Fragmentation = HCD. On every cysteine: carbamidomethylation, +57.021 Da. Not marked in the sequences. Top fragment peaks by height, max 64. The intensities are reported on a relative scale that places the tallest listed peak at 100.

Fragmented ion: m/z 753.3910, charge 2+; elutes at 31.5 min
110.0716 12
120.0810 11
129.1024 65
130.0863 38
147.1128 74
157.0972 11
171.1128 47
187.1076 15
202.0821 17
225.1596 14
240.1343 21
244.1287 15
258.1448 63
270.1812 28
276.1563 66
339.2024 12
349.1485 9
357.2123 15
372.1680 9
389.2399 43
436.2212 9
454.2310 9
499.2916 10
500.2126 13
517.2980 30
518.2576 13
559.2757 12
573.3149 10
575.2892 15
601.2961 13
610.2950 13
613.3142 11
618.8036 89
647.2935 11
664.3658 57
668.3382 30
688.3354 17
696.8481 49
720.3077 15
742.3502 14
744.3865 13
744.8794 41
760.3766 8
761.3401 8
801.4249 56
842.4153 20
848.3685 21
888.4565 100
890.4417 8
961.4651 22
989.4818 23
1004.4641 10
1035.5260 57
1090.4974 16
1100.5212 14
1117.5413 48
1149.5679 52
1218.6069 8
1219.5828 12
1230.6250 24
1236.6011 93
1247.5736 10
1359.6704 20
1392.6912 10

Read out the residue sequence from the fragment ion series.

The precursor's neutral mass is 1504.767 Da, given m/z 753.3910 and charge 2+.

Beginning at water plus a proton (19.018), read the y ions from the C-terminus:
y1 147.1128: +128.0950 = K
y2 276.1563: +129.0435 = E
y3 389.2399: +113.0836 = L/I
y4 517.2980: +128.0581 = Q
y5 664.3658: +147.0678 = F
y6 801.4249: +137.0591 = H
y7 888.4565: +87.0316 = S
y8 1035.5260: +147.0695 = F
y9 1149.5679: +114.0419 = N
y10 1236.6011: +87.0332 = S
y? 1392.6912: +156.0901 = a mass that would fit R, or G + V
Delta (MH+ - last y): 113.08 = L/I

b ladder from the N-terminus, baseline proton = 1.007:
b2 171.1128: +170.1055 = a mass that would fit A + V, or G + L/I
b3 270.1812: +99.0684 = V
b4 357.2123: +87.0311 = S
b? 842.4153: +485.2030 = an unread stretch
b? 989.4818: +147.0665 = F
b? 1117.5413: +128.0595 = Q
b? 1230.6250: +113.0837 = L/I
b? 1359.6704: +129.0454 = E
Difference between MH+ less water and the last b ion: 128.09 = K

Given the precursor mass, the b ion at 171.1128 and the y ion at 1392.6912 break bonds that are 57.02 apart: G

Matched peptide: LGVSNFSHFQIEK. Calculated mass: 1504.767 Da. Telling L from I takes more than these masses.

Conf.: 0.99
Ions assigned:
| m/z | ion |
|---|---|
| 110.0716 | Imm-H |
| 120.0810 | Imm-F |
| 129.1024 | y1-H2O |
| 130.0863 | y1-NH3 |
| 147.1128 | y1 |
| 157.0972 | GV internal |
| 171.1128 | b2 |
| 187.1076 | VS internal |
| 202.0821 | SN internal |
| 244.1287 | GVS internal |
| 258.1448 | y2-H2O |
| 270.1812 | b3 |
| 276.1563 | y2 |
| 339.2024 | b4-H2O |
| 349.1485 | SNF internal |
| 357.2123 | b4 |
| 372.1680 | FSH internal |
| 389.2399 | y3 |
| 436.2212 | y7-NH3^2+ |
| 454.2310 | b5-NH3 |
| 499.2916 | y4-H2O |
| 517.2980 | y4 |
| 518.2576 | FQIE internal |
| 559.2757 | b10^2+ |
| 575.2892 | y9^2+ |
| 601.2961 | b6-NH3 |
| 610.2950 | y10-NH3^2+ |
| 618.8036 | y10^2+ |
| 664.3658 | y5 |
| 668.3382 | y11^2+ |
| 688.3354 | b7-NH3 |
| 696.8481 | y12^2+ |
| 744.3865 | prec-H2O^2+ |
| 744.8794 | prec-NH3^2+ |
| 801.4249 | y6 |
| 842.4153 | b8 |
| 888.4565 | y7 |
| 989.4818 | b9 |
| 1035.5260 | y8 |
| 1100.5212 | b10-NH3 |
| 1117.5413 | b10 |
| 1149.5679 | y9 |
| 1219.5828 | y10-NH3 |
| 1230.6250 | b11 |
| 1236.6011 | y10 |
| 1359.6704 | b12 |
| 1392.6912 | y12 |